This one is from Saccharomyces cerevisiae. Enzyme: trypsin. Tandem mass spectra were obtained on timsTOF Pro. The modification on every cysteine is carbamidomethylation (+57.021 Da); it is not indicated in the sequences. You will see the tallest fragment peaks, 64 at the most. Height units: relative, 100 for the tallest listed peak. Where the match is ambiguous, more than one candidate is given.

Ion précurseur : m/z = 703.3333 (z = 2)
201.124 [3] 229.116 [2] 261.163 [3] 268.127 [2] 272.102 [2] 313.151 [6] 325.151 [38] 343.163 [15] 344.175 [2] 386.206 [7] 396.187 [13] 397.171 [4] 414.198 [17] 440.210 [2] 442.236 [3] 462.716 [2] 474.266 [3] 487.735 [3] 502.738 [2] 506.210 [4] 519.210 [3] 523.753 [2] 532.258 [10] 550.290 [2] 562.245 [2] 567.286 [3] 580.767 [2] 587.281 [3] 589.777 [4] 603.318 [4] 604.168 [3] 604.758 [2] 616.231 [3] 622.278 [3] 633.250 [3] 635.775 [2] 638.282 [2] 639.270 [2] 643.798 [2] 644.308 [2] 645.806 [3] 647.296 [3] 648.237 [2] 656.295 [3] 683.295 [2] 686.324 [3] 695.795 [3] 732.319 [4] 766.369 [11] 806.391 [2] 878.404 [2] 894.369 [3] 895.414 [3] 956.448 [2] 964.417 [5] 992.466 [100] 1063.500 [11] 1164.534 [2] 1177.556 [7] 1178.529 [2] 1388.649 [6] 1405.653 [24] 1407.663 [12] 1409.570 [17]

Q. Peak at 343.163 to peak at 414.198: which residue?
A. The match is alanine (A): gap 71.035, residue mass 71.037.

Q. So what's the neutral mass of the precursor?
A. 1404.652 Da; that is (m/z − 1.00728) times 2.

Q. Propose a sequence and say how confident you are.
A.
  EVNAPEYENVNK - confident, 99%

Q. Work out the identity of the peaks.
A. a2 = 201.12, b2 = 229.12, b3-H2O = 325.15, b3 = 343.16, a4 = 386.21, b4-H2O = 396.19, b4-NH3 = 397.17, b4 = 414.20, y4 = 474.27, y8-H2O²⁺ = 487.74, int. PEYE = 519.21, y9-NH3²⁺ = 523.75, y9²⁺ = 532.26, y10-NH3²⁺ = 580.77, y5 = 603.32, b6-H2O = 622.28, int. PEYEN = 633.25, int. PEYENV = 732.32, y6 = 766.37, y7-NH3 = 878.40, y7 = 895.41, y8 = 992.47, y9 = 1063.50, y10 = 1177.56, parent = 1405.65